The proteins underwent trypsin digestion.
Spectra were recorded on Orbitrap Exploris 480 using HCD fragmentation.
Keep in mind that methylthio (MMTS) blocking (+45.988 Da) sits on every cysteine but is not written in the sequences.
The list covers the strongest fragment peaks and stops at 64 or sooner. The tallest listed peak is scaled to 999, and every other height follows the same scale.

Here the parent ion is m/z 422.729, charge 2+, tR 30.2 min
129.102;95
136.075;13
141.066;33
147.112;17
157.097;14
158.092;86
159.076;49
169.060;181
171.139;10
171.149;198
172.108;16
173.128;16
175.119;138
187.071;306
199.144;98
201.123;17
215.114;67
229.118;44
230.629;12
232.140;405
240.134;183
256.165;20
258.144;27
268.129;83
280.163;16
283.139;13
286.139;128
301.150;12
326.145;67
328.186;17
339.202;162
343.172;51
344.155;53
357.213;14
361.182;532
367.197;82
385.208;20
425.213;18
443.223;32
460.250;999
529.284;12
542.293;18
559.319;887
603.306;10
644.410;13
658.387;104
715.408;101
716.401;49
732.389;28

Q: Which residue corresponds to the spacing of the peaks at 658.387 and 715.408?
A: That is a gap of 57.021, so it matches glycine (G) (residue mass 57.021).

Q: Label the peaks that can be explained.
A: 460.250 (y4+), 559.319 (y5+), 361.182 (y3+), 232.140 (y2+), 187.071 (b2+), 171.149 (int. VV-CO), 169.060 (b2-H2O+), 175.119 (y1+), 286.139 (b3+), 658.387 (y6+), 715.408 (y7+), 199.144 (int. VV), 129.102 (int. GV-CO), 158.092 (y1-NH3+), 268.129 (b3-H2O+), 367.197 (b4-H2O+), 215.114 (y2-NH3+), 344.155 (y3-NH3+), 343.172 (y3-H2O+), 159.076 (a2+), 229.118 (int. VE), 443.223 (y4-NH3+), 258.144 (a3+), 385.208 (b4+), 256.165 (int. GVV), 542.293 (y5-NH3+), 328.186 (int. VVE), 201.123 (int. VE-CO), 280.163 (y5++), 157.097 (int. GV), 357.213 (a4+), 230.629 (y4++)

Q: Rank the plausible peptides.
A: {"EGVVVEGR": "confident"}

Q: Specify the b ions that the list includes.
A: b2, b3 and b4.